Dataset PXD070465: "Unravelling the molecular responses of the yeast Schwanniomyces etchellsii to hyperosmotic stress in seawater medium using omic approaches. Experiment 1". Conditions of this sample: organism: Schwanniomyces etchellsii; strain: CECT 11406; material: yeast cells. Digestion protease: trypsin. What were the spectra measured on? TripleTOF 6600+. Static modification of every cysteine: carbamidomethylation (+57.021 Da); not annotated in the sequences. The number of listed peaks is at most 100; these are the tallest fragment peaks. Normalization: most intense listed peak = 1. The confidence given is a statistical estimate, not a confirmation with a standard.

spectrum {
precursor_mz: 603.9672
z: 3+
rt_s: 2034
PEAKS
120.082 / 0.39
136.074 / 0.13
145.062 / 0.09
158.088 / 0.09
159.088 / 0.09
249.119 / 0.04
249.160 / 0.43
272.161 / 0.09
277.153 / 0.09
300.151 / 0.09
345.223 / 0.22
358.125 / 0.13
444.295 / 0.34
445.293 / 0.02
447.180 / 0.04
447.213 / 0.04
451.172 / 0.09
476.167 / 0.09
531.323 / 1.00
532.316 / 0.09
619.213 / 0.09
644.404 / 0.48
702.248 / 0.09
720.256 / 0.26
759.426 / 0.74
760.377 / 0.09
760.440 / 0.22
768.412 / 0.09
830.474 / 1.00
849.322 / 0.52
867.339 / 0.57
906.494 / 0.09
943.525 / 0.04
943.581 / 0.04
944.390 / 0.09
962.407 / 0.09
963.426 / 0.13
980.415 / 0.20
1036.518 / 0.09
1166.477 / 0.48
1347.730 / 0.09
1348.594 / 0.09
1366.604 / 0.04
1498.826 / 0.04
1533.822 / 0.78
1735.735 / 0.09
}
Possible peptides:
  SGETEDTFIADLSVGLR [very high, 99%]
PTMs: none
Calculated monoisotopic mass: 1808.8792 Da
Precursor mass error: +0.3 ppm
Explained intensity: 67%
Bond coverage: 10 of 16
Observed mass: 1808.880 Da
Order taken from the database: S1-G2, E3-D6, G15-R17
Labelled peaks: y8 830.474, y5 531.323, y7 759.426, b8 867.339, b8-H2O 849.322, y6 644.404, b11 1166.477, immonium F 120.082, y4 444.295, b7 720.256, y3 345.223, b9 980.415, b2 145.062, b6 619.213, b7-H2O 702.248, y14-NH3²⁺ 760.377, b9-H2O 962.407, b13-H2O 1348.594, b13 1366.604